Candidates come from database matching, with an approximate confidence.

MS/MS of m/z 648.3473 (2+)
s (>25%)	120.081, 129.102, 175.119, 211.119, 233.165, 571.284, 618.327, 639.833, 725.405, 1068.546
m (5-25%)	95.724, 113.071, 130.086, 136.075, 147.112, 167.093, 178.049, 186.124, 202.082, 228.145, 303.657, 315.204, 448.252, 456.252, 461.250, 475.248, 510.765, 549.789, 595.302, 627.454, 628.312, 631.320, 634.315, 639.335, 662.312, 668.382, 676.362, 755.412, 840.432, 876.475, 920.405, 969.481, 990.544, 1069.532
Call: ARVEDALH(cam)ATR (prob. 90%)
Molecular formula: C53H90N20O18; Precursor error: +4.5 ppm; Matched intensity: 54%; Order not fixed by the main ion series: A1-R2, A6-L7
Fragment matches: y(1) (175.119), b(2)-NH3 (211.119), b(2) (228.145), b(4) (456.252), b(8) 2+ (475.248), b(9) 2+ (510.765), b(5) (571.284), p-H2O 2+ (639.335), p-NH3 2+ (639.833), y(6) (725.405), b(7) (755.412), y(7) (840.432), y(8) (969.481), y(9) (1068.546)

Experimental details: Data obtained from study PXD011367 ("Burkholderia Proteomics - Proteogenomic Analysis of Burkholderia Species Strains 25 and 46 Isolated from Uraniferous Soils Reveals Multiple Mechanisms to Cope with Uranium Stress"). Organism of origin: Burkholderia sp. H5.7(2011). Experimental condition: strain: SRS-46; genome: SAMN08567954; material: cells; treatment: uranyl nitrate; dose: 1000 µM uranium; time: 1 day; medium: 4 M medium with 0.04% yeast extract. The peptides result from digestion with trypsin. The instrument used was Q Exactive.